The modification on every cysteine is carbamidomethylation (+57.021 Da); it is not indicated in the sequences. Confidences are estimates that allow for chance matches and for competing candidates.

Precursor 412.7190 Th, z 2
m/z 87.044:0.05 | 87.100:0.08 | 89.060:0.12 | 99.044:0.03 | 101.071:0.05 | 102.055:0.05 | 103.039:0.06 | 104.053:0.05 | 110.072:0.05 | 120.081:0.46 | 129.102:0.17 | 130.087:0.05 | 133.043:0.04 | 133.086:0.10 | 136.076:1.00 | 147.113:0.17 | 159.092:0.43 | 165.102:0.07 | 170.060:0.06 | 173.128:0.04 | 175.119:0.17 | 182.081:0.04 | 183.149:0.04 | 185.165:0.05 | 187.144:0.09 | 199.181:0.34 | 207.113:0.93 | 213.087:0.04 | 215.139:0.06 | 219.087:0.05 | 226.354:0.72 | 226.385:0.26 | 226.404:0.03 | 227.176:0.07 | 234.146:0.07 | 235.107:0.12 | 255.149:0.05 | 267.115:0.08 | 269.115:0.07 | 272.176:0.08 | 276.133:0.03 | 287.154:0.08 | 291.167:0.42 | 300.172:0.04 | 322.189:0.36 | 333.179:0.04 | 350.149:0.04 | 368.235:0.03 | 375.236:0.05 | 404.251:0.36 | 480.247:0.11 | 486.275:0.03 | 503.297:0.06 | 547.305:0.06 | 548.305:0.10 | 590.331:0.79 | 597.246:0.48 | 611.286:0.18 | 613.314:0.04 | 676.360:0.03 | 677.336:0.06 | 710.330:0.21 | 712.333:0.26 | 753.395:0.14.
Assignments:
147.11	y(1)
234.15	y(2)
291.17	y(3)
404.25	y(4)
590.33	y(5)
753.40	y(6)
235.11	b(2)
129.10	y(1)-H2O
130.09	y(1)-NH3
287.15	y(5)-NH3++
207.11	a(2)
272.18	int(WL-CO)
300.17	int(WL)
350.15	int(YW)
136.08	imm(Y)
159.09	imm(W)
Best hit: AYWLGSK, high
Mods: none; Monoisotopic mass: 823.4228 Da; Precursor mass error: +0.7 ppm; Intensity explained: 47%; Backbone bonds with an ion: 6 of 6; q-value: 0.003; From protein: Unconventional myosin-Ib (MYO1B, O43795); Measured neutral mass: 823.423 Da; Peptide ends: one end was not made by the enzyme; Residues the ladder does not order: none

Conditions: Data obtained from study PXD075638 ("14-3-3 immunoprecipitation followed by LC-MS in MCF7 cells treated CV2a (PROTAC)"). Biological source: Homo sapiens. Digestion of the proteins employed trypsin. Spectra were acquired by HCD fragmentation; the instrument was Orbitrap Exploris 480.